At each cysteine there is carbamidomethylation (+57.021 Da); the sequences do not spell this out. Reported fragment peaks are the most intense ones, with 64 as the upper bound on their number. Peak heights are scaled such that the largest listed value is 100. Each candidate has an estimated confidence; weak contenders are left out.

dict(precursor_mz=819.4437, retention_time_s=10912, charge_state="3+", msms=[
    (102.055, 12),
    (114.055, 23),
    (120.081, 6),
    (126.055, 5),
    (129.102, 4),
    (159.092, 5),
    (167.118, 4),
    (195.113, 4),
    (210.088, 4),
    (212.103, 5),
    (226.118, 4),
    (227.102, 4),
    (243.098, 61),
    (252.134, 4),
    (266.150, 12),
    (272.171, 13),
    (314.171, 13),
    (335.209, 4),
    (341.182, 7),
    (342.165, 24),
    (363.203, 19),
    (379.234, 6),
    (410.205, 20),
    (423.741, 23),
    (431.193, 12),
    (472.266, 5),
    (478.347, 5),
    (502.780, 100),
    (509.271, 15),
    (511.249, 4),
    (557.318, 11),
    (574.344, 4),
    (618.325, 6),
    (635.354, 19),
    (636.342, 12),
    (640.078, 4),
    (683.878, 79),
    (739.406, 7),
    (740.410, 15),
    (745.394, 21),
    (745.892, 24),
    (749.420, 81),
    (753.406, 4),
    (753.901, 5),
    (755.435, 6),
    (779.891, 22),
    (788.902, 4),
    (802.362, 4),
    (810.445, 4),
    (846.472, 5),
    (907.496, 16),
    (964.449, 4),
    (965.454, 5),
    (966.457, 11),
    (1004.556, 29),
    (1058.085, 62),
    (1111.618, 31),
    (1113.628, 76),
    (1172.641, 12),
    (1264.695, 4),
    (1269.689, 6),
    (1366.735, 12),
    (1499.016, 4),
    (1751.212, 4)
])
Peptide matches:
1) (ac)-AEVPPGPSSLLPPPAPPAPAAVEPR - 99%
PTMs: acetylation on the N-terminus; Chemical formula: C113H178N28O33; Calculated mass: 2455.3111 Da; Error: -0.7 ppm; Matched intensity: 53%; Backbone bonds with an ion: 12 of 24; Organism: Homo sapiens; Order not shown by the fragments: P4-L10, P14-A15, P19-E23, P24-R25
Matched peaks: 102.055 is imm E; 114.055 is b(1); 167.118 is internal-PP-CO; 195.113 is internal-PP; 227.102 is internal-EP; 243.098 is b(2); 252.134 is internal-PPG; 266.150 is internal-PPA; 272.171 is y(2); 314.171 is a(3); 342.165 is b(3); 363.203 is internal-PPPA; 502.780 is y(10)++; 635.354 is y(13)++; 683.878 is y(14)++; 739.406 is y(7); 740.410 is y(15)++; 810.445 is y(8); 907.496 is y(9); 1004.556 is y(10); 1058.085 is y(22)++; 1172.641 is y(12); 1269.689 is y(13); 1366.735 is y(14)

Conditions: Origin (species): Homo sapiens. Experimental condition: material: cells; strain: 143B.TK- and its rho0 derivative (mixed); method: SILAC labelling, Q Exactive; silac mix: rho0 cells versus parental 143B.TK- cells. The enzyme used for digestion was trypsin. Precursors were fragmented using HCD.